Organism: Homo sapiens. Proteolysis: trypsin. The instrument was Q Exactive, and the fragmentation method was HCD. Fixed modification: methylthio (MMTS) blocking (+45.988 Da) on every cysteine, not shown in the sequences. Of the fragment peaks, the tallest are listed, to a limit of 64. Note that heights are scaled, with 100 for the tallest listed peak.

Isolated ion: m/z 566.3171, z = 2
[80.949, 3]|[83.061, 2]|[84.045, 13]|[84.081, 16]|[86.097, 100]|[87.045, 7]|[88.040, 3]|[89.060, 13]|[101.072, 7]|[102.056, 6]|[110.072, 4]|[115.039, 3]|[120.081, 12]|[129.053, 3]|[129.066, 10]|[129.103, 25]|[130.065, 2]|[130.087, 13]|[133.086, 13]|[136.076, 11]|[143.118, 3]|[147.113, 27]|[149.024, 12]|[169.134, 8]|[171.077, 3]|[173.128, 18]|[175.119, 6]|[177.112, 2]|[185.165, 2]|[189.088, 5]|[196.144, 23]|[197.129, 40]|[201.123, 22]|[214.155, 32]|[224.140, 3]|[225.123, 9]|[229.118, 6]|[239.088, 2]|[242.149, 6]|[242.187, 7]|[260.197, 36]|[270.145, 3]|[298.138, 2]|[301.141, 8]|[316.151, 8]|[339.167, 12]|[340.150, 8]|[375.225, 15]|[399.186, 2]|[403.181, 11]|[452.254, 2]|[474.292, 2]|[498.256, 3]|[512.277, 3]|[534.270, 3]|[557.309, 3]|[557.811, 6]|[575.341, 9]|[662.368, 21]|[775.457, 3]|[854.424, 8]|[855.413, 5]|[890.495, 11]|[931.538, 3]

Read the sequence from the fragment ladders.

With m/z 566.3171 and charge 2+, the precursor has a neutral mass of 1130.620 Da.

The y ladder begins at 19.018 (water plus a proton) and is read from the C-terminus:
y1 147.113: +128.095 = K
y2 260.197: +113.084 = L/I
y3 375.225: +115.028 = D
y4 474.292: +99.067 = V
y5 575.341: +101.049 = T
y6 662.368: +87.027 = S
y7 775.457: +113.089 = L/I
y8 890.495: +115.038 = D
Difference between MH+ and the last y ion: 241.13 = possibly L/I + Q (order not shown)

Putting the steps together: {241.13}DLSTVDLK. This is not a full sequence. Read L as L or I.

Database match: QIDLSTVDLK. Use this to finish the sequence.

The gap of 241.13 is QI, calculated 241.143.
Peptide mass: 1130.618 Da (calculated).

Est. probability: 0.99
Peak labels: 147.113 y1 +K, 260.197 y2 +L, 375.225 y3 +D, 474.292 y4 +V, 575.341 y5 +T, 662.368 y6 +S, 775.457 y7 +L, 890.495 y8 +D, 242.149 b2 +QI, 129.103 y1-H2O, 130.087 y1-NH3, 242.187 y2-H2O, 224.140 b2-H2O, 225.123 b2-NH3, 339.167 b3-H2O, 340.150 b3-NH3, 452.254 b4-H2O, 854.424 b8-H2O, 855.413 b8-NH3, 101.072 a1, 214.155 a2, 557.309 parent-H2O++, 557.811 parent-NH3++, 171.077 internal-ST-H2O, 173.128 internal-LS-CO, 189.088 internal-ST, 201.123 internal-LS, 229.118 internal-ID, 298.138 internal-DLS-H2O, 316.151 internal-DLS, 403.181 internal-STVD, 84.045 immonium Q-NH3, 84.081 immonium K-NH3, 86.097 immonium L/I, 88.040 immonium D